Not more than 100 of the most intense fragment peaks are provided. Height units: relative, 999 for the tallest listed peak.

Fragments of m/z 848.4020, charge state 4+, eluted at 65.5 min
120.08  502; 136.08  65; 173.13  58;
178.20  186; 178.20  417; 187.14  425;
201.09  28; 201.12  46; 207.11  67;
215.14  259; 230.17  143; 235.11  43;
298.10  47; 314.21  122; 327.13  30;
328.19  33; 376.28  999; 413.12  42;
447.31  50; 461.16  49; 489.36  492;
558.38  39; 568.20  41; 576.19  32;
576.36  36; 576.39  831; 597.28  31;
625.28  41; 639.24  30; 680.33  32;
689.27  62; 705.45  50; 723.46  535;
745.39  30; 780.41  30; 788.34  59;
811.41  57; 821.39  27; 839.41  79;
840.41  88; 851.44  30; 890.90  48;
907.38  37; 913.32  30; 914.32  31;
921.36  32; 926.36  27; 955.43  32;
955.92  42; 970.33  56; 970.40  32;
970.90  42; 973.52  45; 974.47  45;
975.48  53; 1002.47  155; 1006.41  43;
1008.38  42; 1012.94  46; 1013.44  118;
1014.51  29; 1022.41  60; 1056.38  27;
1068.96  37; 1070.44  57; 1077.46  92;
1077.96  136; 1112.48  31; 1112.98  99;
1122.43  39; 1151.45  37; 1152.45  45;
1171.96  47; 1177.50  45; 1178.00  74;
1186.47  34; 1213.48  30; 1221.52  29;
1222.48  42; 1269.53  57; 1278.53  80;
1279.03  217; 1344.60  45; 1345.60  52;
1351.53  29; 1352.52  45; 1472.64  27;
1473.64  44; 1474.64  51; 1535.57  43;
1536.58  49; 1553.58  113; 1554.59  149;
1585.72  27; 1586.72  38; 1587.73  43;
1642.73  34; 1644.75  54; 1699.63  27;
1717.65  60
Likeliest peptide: TLVLDC(cam)HYPEDEIGHEDEAESDIFSIK(tmt) (90%)
Modifications: carbamidomethylation on C6 and a TMT 6/10/11-plex tag on K27; Formula: C145[13C]4H225N34[15N]O53S; Calculated mass: 3389.5812 Da; Mass error: -0.7 ppm; Intensity explained: 59%; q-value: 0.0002; From protein: Complement component 1 Q subcomponent-binding protein, mitochondrial (C1qbp, O35658); Protein positions: 177-203; Residues whose order the peaks leave open: T1-L2, L4-H7, P9-E12, H15-A19, E20-I23
Peaks accounted for: 120.08 imm F, 136.08 imm Y, 173.13 internal SI-CO, 187.14 a2, 201.09 internal EA, 201.12 internal SI, 207.11 internal FS-CO, 215.14 b2, 230.17 intact tag, 235.11 internal FS, 298.10 internal C(cam)H, 314.21 b3, 328.19 internal VLD, 376.28 y1, 413.12 internal DC(cam)H, 461.16 internal C(cam)HY, 489.36 y2, 558.38 y3-H2O, 576.19 internal DC(cam)HY, 576.39 y3, 705.45 y4-H2O, 723.46 y4, 811.41 a7, 821.39 b7-H2O, 839.41 b7, 974.47 a8, 975.48 a8 M+1, 1002.47 b8, 1112.48 b19++, 1472.64 b12, 1473.64 y23-H2O++, 1585.72 b13, 1586.72 b13 M+1, 1587.73 b13 M+2, 1642.73 b14

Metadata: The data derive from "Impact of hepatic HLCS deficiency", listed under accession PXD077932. The sample comes from Mus musculus. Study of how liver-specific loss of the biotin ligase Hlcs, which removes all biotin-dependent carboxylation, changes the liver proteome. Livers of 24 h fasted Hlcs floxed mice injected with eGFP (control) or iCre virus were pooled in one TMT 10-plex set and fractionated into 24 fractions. Experimental condition: run type: fraction series; material: liver; genotype: Hlcs floxed; time: 24 h fasted; tmt mix: eGFP-injected control and iCre-injected Hlcs liver knockout; fraction: 22. Cleavage enzyme: trypsin. Instrument used: Orbitrap Fusion Lumos. Fragmentation used: HCD.